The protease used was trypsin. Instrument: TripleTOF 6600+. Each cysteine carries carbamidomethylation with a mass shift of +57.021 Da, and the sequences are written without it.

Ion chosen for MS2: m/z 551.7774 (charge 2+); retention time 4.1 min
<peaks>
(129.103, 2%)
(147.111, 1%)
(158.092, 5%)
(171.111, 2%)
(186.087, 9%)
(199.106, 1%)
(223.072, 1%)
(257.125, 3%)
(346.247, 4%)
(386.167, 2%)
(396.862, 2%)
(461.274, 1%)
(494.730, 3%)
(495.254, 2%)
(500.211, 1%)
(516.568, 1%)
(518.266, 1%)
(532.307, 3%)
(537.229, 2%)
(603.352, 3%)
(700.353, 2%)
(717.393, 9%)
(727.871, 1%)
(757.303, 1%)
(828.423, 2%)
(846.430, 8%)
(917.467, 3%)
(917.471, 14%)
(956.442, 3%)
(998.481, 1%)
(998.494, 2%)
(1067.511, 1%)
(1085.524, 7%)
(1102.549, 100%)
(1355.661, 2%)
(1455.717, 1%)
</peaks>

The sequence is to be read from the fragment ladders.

The neutral mass is 1101.540 Da for the 2+ precursor at m/z 551.7774.

The y ladder begins at 19.018 (water plus a proton) and is read from the C-terminus:
y1 147.111: +128.093 = K
y3 346.247: +199.136 = a gap (could be A + K, in either order)
y4 461.274: +115.027 = D
y5 532.307: +71.033 = A
y6 603.352: +71.045 = A
y7 717.393: +114.041 = N
y8 846.430: +129.037 = E
y9 917.467: +71.037 = A
From the last y ion up to MH+: 185.08 = a gap (could be A + N, or G + Q, in either order)

We read the b series from the N-terminus, starting from a proton (1.007):
b2 186.087: +185.080 = a gap (could be A + N, or G + Q, in either order)
b3 257.125: +71.038 = A
b4 386.167: +129.042 = E
b5 500.211: +114.044 = N
b 757.303: +257.092 = a gap (could be C(+57.02) + P, or E + Q, in either order)
b 956.442: +199.139 = a gap (could be A + K, in either order)
Beyond the last b ion, up to the whole peptide (MH+, less water): 128.09 = K

Partial sequence: (185.080 Da)AENAAD(199.139 Da)K.

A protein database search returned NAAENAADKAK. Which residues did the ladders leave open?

185.080: NA, 185.080 by calculation
199.139: KA, 199.132 by calculation
Its calculated mass is 1101.541 Da, and the precursor gives 1101.540.

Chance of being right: 99%
Fragment ions: {"y1-H2O": 129.103, "y1": 147.111, "a2": 158.092, "b2": 186.087, "b3": 257.125, "y3": 346.247, "b4": 386.167, "y4": 461.274, "b5": 500.211, "y5": 532.307, "y6": 603.352, "y7-NH3": 700.353, "y7": 717.393, "b8": 757.303, "y8-H2O": 828.423, "y8": 846.430, "y9": 917.467, "b10": 956.442, "parent": 1102.549}